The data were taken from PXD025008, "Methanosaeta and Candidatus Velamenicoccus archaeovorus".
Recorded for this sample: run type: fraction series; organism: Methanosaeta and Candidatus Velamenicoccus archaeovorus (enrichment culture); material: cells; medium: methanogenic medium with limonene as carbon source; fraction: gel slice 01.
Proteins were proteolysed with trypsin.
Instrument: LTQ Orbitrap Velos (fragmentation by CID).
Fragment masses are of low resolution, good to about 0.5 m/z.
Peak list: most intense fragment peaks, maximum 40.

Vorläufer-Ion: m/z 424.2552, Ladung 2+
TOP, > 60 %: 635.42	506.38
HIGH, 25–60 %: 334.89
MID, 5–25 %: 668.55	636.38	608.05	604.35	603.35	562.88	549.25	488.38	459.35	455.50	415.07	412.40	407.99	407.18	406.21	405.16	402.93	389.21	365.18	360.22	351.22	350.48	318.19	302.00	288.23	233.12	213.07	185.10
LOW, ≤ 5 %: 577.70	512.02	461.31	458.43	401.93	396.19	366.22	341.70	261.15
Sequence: VLFVVDR
Conf.: 0.85
Mass error: -0.6 ppm
Bonds covered: 3 of 6
Matched peaks: a2+ (185.10), b2+ (213.07), y5++ (318.19), b3+ (360.22), y3+ (389.21), b4+ (459.35), y4+ (488.38), y5+ (635.42), y5+ iso1 (636.38)